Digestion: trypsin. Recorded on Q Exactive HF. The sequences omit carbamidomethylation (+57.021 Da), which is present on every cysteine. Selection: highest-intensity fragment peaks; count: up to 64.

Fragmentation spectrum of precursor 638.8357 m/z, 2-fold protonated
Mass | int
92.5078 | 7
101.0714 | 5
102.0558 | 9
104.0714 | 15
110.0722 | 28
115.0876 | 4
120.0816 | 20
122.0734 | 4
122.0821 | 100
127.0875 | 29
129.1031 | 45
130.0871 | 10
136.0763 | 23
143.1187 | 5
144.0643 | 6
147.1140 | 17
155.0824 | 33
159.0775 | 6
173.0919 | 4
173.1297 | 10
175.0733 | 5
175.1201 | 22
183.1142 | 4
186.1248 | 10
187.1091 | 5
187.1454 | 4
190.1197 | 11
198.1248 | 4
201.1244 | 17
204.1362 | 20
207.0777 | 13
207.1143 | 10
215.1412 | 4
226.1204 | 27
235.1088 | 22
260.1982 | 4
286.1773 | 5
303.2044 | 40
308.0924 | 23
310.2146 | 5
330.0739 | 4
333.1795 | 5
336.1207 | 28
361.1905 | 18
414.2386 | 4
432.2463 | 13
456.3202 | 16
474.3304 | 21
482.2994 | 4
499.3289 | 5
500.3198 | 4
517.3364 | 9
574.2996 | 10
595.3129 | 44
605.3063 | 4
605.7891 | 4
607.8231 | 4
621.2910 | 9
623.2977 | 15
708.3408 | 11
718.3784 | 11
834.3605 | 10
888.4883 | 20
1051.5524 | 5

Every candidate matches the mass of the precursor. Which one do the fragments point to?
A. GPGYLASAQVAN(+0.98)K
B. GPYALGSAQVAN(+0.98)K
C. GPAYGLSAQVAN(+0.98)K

GPAYGLSAQVAN(+0.98)K, listed as C.

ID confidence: 98%
What each peak is: 147.1140 = y1, 333.1795 = y3, 432.2463 = y4, 718.3784 = y7, 888.4883 = y9, 1051.5524 = y10, 155.0824 = b2, 226.1204 = b3, 129.1031 = y1-H2O, 130.0871 = y1-NH3, 414.2386 = y4-H2O, 127.0875 = a2, 198.1248 = a3, 101.0714 = imm(Q), 136.0763 = imm(Y)